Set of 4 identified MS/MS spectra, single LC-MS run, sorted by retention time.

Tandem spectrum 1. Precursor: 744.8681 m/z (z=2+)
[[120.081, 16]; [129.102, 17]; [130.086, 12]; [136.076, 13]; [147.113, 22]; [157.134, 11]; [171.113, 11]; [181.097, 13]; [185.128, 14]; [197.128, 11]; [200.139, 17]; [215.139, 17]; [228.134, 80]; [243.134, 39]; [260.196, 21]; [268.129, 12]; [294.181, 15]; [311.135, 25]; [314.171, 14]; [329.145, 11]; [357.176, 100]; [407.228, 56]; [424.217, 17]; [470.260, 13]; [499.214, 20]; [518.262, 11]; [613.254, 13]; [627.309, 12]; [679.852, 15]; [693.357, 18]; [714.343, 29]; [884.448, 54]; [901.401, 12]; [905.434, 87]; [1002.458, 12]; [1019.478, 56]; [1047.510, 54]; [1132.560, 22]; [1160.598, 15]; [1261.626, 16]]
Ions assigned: 129.102 = y1-H2O; 130.086 = y1-NH3; 136.076 = Imm-Y; 147.113 = y1; 200.139 = a2; 215.139 = int. IE-CO; 228.134 = b2; 243.134 = int. IE; 357.176 = b3; 407.228 = y3; 470.260 = b4; 499.214 = int. PDSAQ; 518.262 = y4-NH3; 693.357 = y6; 905.434 = y8; 1002.458 = y9-NH3; 1019.478 = y9; 1132.560 = y10
Rank 1: (carb)-AIEINPDSAQPYK
Assignment confidence: secure
Chemical formula: C65H101N17O23
Mass error: -2.7 ppm
Bond coverage: 7 of 12

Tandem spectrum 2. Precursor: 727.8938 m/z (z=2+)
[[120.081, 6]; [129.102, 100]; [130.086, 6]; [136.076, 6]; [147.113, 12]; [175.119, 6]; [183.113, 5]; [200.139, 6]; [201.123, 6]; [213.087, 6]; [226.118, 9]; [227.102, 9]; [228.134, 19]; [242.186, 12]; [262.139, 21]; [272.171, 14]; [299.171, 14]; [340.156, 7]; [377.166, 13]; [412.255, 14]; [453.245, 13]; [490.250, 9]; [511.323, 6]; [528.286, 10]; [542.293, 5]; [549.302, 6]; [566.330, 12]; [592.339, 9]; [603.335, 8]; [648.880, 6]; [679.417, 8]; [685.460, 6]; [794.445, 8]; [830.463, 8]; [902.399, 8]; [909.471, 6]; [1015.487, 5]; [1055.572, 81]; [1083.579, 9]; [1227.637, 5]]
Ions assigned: 129.102 = y1-H2O; 130.086 = y1-NH3; 147.113 = y1; 262.139 = y2; 377.166 = y3; 453.245 = int. PQNL; 490.250 = y4; 528.286 = y9^2+; 566.330 = int. PQNLL; 592.339 = y10^2+; 603.335 = y5; 648.880 = y11^2+; 679.417 = int. PQNLLI; 830.463 = y7; 1055.572 = y9
Rank 1: (carb)-DLKPQNLLIDDK
Assignment confidence: secure
Chemical formula: C63H107N17O22
Mass error: -3.2 ppm
Bond coverage: 9 of 11
Source protein: Cyclin-dependent kinase 1 (CDK1, P06493)
Organism: Homo sapiens

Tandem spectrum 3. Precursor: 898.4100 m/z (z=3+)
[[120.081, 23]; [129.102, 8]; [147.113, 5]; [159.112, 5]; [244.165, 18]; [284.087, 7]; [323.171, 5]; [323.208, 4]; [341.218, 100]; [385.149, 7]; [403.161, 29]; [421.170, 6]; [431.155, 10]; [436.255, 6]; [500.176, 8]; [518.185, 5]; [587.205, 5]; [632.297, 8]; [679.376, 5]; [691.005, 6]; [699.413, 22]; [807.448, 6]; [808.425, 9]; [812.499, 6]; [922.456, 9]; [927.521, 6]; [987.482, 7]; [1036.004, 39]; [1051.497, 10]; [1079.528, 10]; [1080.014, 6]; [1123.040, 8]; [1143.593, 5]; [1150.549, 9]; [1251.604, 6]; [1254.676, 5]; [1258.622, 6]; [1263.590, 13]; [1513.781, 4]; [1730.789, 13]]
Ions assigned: 120.081 = Imm-F; 129.102 = y1-H2O; 147.113 = y1; 244.165 = y2; 284.087 = b3-H2O; 323.171 = int. PPQ; 323.208 = y3-H2O; 341.218 = y3; 431.155 = b4-H2O; 436.255 = int. PPQI; 518.185 = b5-H2O; 632.297 = y11^2+; 679.376 = int. PPQIKD; 807.448 = y7; 987.482 = y17^2+; 1036.004 = y18^2+; 1079.528 = y19^2+; 1123.040 = y20^2+; 1263.590 = y11
Rank 1: EN(deam)GFSSPPQIKDEPEDDGYFVPPK
Assignment confidence: probable
Chemical formula: C121H173N27O43
Mass error: -3.7 ppm
Bond coverage: 9 of 23
Source protein: DNA topoisomerase 1 (TOP1, P11387)
Organism: Homo sapiens

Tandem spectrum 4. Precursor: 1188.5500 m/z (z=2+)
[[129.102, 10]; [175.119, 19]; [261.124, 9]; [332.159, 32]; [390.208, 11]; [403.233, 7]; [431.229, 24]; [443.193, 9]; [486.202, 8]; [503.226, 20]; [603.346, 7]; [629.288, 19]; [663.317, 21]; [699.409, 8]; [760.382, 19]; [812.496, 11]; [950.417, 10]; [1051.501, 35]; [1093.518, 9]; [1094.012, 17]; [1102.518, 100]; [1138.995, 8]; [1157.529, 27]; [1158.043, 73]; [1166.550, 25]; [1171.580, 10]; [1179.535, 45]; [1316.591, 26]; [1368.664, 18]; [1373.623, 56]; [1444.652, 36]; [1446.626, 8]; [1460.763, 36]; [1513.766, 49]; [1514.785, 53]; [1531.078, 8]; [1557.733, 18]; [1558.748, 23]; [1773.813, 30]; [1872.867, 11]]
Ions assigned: 175.119 = y1; 261.124 = int. PY; 332.159 = int. PYA; 390.208 = y4; 431.229 = int. PYAV; 486.202 = b4-NH3; 503.226 = b4; 663.317 = y6; 950.417 = y9; 1093.518 = y21-H2O^2+; 1094.012 = y21-NH3^2+; 1102.518 = y21^2+; 1179.535 = y11; 1316.591 = y12; 1373.623 = y13; 1444.652 = y14; 1557.733 = y15; 1558.748 = y15 iso1; 1773.813 = y17; 1872.867 = y18
Rank 1: (carb)-QPYAVSELAGHQTSAESWGTGR at M+1
Assignment confidence: probable
Chemical formula: C101H151N31O36
Bond coverage: 12 of 21
Source protein: Large ribosomal subunit protein uL4 (RPL4, P36578)
Organism: Homo sapiens

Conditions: The sample derives from Homo sapiens. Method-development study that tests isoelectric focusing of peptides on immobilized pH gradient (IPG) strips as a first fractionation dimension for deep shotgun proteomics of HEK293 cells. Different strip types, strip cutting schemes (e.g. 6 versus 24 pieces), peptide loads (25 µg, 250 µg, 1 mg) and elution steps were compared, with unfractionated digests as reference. Recorded for this sample: run type: fraction series; strain: HEK293; material: cells; dose: 250 µg peptide; fraction: 01. The peptides come from proteins digested with trypsin. Which fragmentation method? HCD.